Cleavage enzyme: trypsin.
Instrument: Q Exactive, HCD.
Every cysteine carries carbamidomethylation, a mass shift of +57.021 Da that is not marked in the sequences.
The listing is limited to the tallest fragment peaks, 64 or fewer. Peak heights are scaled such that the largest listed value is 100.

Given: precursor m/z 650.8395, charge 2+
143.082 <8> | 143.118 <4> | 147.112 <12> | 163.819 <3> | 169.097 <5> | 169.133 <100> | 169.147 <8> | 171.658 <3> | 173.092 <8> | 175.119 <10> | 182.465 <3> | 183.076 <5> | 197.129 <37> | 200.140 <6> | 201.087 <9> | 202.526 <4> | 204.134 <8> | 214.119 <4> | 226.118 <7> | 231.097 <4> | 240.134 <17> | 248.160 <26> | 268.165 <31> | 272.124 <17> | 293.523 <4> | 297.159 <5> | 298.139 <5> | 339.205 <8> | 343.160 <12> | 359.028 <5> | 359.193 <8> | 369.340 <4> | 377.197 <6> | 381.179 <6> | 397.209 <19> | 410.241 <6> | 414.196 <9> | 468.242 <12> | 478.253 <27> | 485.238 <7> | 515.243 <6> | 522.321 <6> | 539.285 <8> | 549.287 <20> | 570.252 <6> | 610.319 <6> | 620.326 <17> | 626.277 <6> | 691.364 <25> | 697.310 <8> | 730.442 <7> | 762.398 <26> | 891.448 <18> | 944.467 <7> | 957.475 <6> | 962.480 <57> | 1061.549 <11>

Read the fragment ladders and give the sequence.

Neutral precursor mass: 1299.664 Da, from m/z 650.8395 at charge 2+.

y ions in order from the C-terminus, measured from water plus a proton (19.018):
y1 147.112: +128.094 = K
y2 248.160: +101.048 = T
y3 377.197: +129.037 = E
y4 478.253: +101.056 = T
y5 549.287: +71.034 = A
y6 620.326: +71.039 = A
y7 691.364: +71.038 = A
y8 762.398: +71.034 = A
y9 891.448: +129.050 = E
y10 962.480: +71.032 = A
y11 1061.549: +99.069 = V
Spacing between the final y ion and MH+: 239.12 = a stretch of undetermined residues

Start at 1.007 (a proton) and follow the b series from the N-terminus:
b2 143.082: +142.075 = a gap consistent with A + A
b3 240.134: +97.052 = P
b4 339.205: +99.071 = V
b5 410.241: +71.036 = A
b6 539.285: +129.044 = E
b7 610.319: +71.034 = A

Partial sequence: (142.075 Da)PVAEAAAATETK.

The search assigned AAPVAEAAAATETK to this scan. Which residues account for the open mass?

142.075 = AA (calculated 142.074)
Calculated mass 1299.667 Da; observed 1299.664 Da.

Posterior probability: 0.99
Explained peaks: 143.082: b2, 147.112: y1, 169.097: internal-AP, 169.133: internal-PV-CO, 173.092: internal-AT, 183.076: internal-AE-H2O, 197.129: internal-PV, 201.087: internal-AE, 214.119: internal-AAA, 231.097: internal-TE, 240.134: b3, 248.160: y2, 268.165: internal-APV, 272.124: internal-AEA, 339.205: b4, 343.160: internal-AEAA, 359.193: y3-H2O, 377.197: y3, 397.209: internal-PVAE, 410.241: b5, 478.253: y4, 539.285: b6, 549.287: y5, 610.319: b7, 620.326: y6, 691.364: y7, 762.398: y8, 891.448: y9, 944.467: y10-H2O, 962.480: y10, 1061.549: y11